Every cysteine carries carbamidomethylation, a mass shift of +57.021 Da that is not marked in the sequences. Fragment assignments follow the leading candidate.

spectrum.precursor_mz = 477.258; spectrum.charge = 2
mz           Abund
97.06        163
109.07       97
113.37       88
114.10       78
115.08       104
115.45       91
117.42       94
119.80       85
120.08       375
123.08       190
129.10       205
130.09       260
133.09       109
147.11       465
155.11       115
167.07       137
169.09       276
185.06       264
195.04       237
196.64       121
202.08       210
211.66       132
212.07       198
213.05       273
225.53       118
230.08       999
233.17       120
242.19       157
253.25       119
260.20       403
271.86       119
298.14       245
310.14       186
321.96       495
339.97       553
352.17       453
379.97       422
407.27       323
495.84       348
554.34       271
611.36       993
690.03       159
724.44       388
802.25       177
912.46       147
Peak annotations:
y1+ +K	147.11
y2+ +L	260.20
y3+ +F	407.27
y4+ +F	554.34
y5+ +G	611.36
y6+ +L	724.44
b2+ +DN	230.08
y1-H2O+	129.10
y1-NH3+	130.09
y2-H2O+	242.19
b2-H2O+	212.07
b2-NH3+	213.05
a2+	202.08
internal-GFF	352.17
immonium F	120.08
Potential peptides:
1. DNLGFFLK	0.99
Chemical formula: C46H68N10O12; Calculated monoisotopic mass: 952.5018 Da; Explained intensity: 52%; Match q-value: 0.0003; Source protein: Ubiquitin carboxyl-terminal hydrolase 2, putative (PBANKA_1231500, A0A509ANJ3)

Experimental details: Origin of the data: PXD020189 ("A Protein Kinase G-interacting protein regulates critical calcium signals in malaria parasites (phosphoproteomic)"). The sample originates from Plasmodium berghei ANKA. Proteins separated by SDS-PAGE, 180-220 kDa band excised, in-gel trypsin digestion, TiO2 then Fe-NTA phosphopeptide enrichment; nanoLC C18 90 min gradient, Orbitrap Fusion Lumos DDA with HCD. Experimental condition: strain: ANKA. Proteins were subjected to digestion with trypsin. The experiment used Orbitrap Fusion Lumos as its mass spectrometer.